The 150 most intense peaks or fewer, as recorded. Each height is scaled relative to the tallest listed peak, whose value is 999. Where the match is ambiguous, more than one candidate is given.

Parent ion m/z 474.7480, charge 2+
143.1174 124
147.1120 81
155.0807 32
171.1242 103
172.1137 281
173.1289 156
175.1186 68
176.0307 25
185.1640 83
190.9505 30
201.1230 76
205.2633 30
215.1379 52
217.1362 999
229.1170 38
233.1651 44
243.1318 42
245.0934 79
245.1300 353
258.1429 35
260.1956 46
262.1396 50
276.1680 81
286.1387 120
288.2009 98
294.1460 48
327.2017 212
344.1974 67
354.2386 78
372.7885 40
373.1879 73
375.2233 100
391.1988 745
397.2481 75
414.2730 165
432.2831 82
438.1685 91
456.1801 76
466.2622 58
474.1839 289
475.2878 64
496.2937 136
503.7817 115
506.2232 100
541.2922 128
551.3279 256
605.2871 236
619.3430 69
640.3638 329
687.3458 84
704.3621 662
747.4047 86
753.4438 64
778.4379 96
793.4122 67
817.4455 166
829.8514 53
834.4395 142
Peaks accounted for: 147.1120: y1+ | 294.1460: y2+ | 391.1988: y3+ | 506.2232: y4+ | 605.2871: y5+ | 704.3621: y6+ | 817.4455: y7+ | 245.1300: b2+ | 344.1974: b3+ | 327.2017: y3-CH4SO+ | 373.1879: y3-H2O+ | 541.2922: y5-CH4SO+ | 640.3638: y6-CH4SO+ | 753.4438: y7-CH4SO+ | 217.1362: a2+ | 245.0934: internal PM[Oxidation]
Candidates:
  MLVVDPM[Oxidation]K (prob. 99%)
Calculated monoisotopic mass: 947.4820 Da
Explained intensity: 53%
Order taken from the database: none

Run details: Organism: Arabidopsis thaliana. Recorded for this sample: strain: PSB-D cell culture; material: cell suspension culture cells. Digestion: trypsin. The instrument was Q Exactive.